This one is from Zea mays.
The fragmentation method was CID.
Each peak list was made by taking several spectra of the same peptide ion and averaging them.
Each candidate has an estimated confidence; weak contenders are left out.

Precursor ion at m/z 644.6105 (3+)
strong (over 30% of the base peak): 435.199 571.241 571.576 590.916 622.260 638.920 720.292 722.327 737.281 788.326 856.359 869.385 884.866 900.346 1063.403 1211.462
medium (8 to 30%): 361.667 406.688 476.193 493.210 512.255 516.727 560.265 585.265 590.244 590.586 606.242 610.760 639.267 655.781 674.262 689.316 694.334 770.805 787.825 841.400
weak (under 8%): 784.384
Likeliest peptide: YGHNLHFYYDEWC(cam)K, almost certain
Chemical formula: C91H114N22O24S
Explained intensity: 87%
Bonds covered: 10 of 13
Peak annotations: 722.327: b6, 1063.403: y7, 571.576: y12^3+i, 720.292: b11^2, 737.281: y5, 900.346: y6, 571.241: y12^3, 856.359: y12^2, 590.916: y13^3+2i, 884.866: y13^2, 788.326: y11^2+i, 622.260: y4, 638.920: precursor-NH3^3, 435.199: b7^2, 869.385: b7, 516.727: b8^2, 590.586: y13^3+i, 787.825: y11^2, 590.244: y13^3, 694.334: a6, 493.210: y3, 585.265: b5, 361.667: b6^2, 512.255: NLHF internal, 674.262: y9^2, 655.781: b10^2, 841.400: a7, 476.193: y3-NH3